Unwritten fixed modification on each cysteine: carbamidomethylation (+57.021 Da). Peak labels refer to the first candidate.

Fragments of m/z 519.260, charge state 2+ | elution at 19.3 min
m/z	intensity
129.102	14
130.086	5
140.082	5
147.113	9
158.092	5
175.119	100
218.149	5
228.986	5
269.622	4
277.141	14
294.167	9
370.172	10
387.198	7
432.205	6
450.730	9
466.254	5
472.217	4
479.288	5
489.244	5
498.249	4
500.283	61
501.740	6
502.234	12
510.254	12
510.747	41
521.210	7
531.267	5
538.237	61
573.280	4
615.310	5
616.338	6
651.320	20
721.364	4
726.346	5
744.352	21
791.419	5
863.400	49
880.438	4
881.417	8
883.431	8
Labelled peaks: {"158.092": "y_1-NH3", "175.119": "y_1", "269.622": "b_4++", "277.141": "b_2-NH3", "294.167": "b_2", "370.172": "y_3-NH3", "387.198": "y_3", "432.205": "b_7++", "450.730": "y_7++", "500.283": "y_4", "510.254": "parent-H2O++", "510.747": "parent-NH3++", "521.210": "b_4-NH3", "538.237": "b_4", "615.310": "y_5", "651.320": "b_5", "726.346": "y_6-H2O", "744.352": "y_6", "863.400": "b_7", "883.431": "y_7-NH3"}
Top candidate: HREDLPDR (almost certain, 99%)
Modified residues: none
Chemical formula: C42H68N16O15
Monoisotopic mass: 1036.5050 Da
Backbone bonds with an ion: 6 of 7
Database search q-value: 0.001
Measured neutral mass: 1036.505 Da
Termini: one end was not made by the enzyme
Order not fixed by the main ion series: P6-D7

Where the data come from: The proteins were cleaved with trypsin. Instrument: Orbitrap Exploris 480; fragmentation: HCD.